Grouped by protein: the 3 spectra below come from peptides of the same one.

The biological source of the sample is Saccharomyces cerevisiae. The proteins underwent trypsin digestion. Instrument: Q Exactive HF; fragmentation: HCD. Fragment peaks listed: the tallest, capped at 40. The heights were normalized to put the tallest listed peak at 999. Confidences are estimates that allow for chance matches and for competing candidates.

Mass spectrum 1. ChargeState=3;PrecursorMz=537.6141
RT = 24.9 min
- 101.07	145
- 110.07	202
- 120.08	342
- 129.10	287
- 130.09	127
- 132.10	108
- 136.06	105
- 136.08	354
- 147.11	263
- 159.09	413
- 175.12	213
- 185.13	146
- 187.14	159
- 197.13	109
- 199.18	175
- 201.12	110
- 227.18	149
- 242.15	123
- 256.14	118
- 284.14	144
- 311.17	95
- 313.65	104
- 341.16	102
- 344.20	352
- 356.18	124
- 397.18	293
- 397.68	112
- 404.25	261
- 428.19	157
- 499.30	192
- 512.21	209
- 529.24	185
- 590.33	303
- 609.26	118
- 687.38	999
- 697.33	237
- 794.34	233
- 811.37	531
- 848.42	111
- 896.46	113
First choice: QERDPANLPWGSLK
Probability: 99%
Fragment annotation:
- 101.07	145 "a1"
- 110.07	202 "none"
- 120.08	342 "none"
- 129.10	287 "y1-H2O"
- 130.09	127 "y1-NH3"
- 132.10	108 "none"
- 136.06	105 "none"
- 136.08	354 "none"
- 147.11	263 "y1"
- 159.09	413 "imm. W"
- 175.12	213 "none"
- 185.13	146 "none"
- 187.14	159 "none"
- 197.13	109 "none"
- 199.18	175 "none"
- 201.12	110 "internal-SL"
- 227.18	149 "none"
- 242.15	123 "none"
- 256.14	118 "internal-PW-CO"
- 284.14	144 "internal-PW"
- 311.17	95 "none"
- 313.65	104 "b5^2"
- 341.16	102 "internal-PWG"
- 344.20	352 "y6^2"
- 356.18	124 "none"
- 397.18	293 "b3-NH3"
- 397.68	112 "none"
- 404.25	261 "y4"
- 428.19	157 "internal-PWGS"
- 499.30	192 "none"
- 512.21	209 "b4-NH3"
- 529.24	185 "b4"
- 590.33	303 "y5"
- 609.26	118 "b5-NH3"
- 687.38	999 "y6"
- 697.33	237 "b6"
- 794.34	233 "b7-NH3"
- 811.37	531 "b7"
- 848.42	111 "none"
- 896.46	113 "none"

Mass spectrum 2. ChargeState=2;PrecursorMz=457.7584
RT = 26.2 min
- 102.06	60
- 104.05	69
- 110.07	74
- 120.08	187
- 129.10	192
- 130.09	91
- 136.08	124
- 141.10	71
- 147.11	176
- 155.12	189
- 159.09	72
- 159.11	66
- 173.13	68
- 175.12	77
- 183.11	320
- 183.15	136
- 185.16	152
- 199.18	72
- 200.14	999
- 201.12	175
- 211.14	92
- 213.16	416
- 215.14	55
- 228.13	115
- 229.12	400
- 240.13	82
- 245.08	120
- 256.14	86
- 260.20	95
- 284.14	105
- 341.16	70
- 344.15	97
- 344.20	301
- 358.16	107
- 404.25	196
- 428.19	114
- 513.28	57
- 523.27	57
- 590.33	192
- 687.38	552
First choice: NLPWGSLK
Probability: 99%
Fragment annotation:
- 102.06	60 "none"
- 104.05	69 "none"
- 110.07	74 "none"
- 120.08	187 "none"
- 129.10	192 "y1-H2O"
- 130.09	91 "y1-NH3"
- 136.08	124 "none"
- 141.10	71 "none"
- 147.11	176 "y1"
- 155.12	189 "none"
- 159.09	72 "imm. W"
- 159.11	66 "none"
- 173.13	68 "internal-SL-CO"
- 175.12	77 "none"
- 183.11	320 "internal-SL-H2O"
- 183.15	136 "internal-LP-CO"
- 185.16	152 "none"
- 199.18	72 "none"
- 200.14	999 "a2"
- 201.12	175 "internal-SL"
- 211.14	92 "internal-LP"
- 213.16	416 "none"
- 215.14	55 "none"
- 228.13	115 "b2"
- 229.12	400 "none"
- 240.13	82 "none"
- 245.08	120 "none"
- 256.14	86 "internal-PW-CO"
- 260.20	95 "y2"
- 284.14	105 "internal-PW"
- 341.16	70 "internal-PWG"
- 344.15	97 "none"
- 344.20	301 "y6^2"
- 358.16	107 "none"
- 404.25	196 "y4"
- 428.19	114 "internal-PWGS"
- 513.28	57 "none"
- 523.27	57 "none"
- 590.33	192 "y5"
- 687.38	552 "y6"

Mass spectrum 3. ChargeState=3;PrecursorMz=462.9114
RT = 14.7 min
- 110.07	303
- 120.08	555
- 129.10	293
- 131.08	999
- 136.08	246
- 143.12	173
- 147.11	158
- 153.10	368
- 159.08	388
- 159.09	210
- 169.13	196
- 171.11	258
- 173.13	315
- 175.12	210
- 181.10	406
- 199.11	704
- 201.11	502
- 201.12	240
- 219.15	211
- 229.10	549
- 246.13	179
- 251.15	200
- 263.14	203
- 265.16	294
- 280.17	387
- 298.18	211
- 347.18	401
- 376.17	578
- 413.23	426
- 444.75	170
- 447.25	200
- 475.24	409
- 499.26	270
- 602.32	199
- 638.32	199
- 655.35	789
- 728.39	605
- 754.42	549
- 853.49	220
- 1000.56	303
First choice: SAPMFVVGVNHTK
Probability: 99%
Fragment annotation:
- 110.07	303 "imm. H"
- 120.08	555 "imm. F"
- 129.10	293 "y1-H2O"
- 131.08	999 "a2"
- 136.08	246 "none"
- 143.12	173 "none"
- 147.11	158 "y1"
- 153.10	368 "none"
- 159.08	388 "b2"
- 159.09	210 "none"
- 169.13	196 "none"
- 171.11	258 "none"
- 173.13	315 "none"
- 175.12	210 "none"
- 181.10	406 "none"
- 199.11	704 "none"
- 201.11	502 "none"
- 201.12	240 "none"
- 219.15	211 "none"
- 229.10	549 "none"
- 246.13	179 "none"
- 251.15	200 "none"
- 263.14	203 "none"
- 265.16	294 "none"
- 280.17	387 "none"
- 298.18	211 "none"
- 347.18	401 "none"
- 376.17	578 "internal-PMF"
- 413.23	426 "none"
- 444.75	170 "none"
- 447.25	200 "none"
- 475.24	409 "internal-PMFV"
- 499.26	270 "y4"
- 602.32	199 "none"
- 638.32	199 "y6-NH3"
- 655.35	789 "y6"
- 728.39	605 "none"
- 754.42	549 "y7"
- 853.49	220 "y8"
- 1000.56	303 "y9"

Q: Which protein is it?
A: Glyceraldehyde-3-phosphate dehydrogenase 1 (TDH1, P00360).

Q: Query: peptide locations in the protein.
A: QERDPANLPWGSLK (76-89), NLPWGSLK (82-89), SAPMFVVGVNHTK (125-137).

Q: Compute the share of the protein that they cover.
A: 27 out of 332 residues (8%).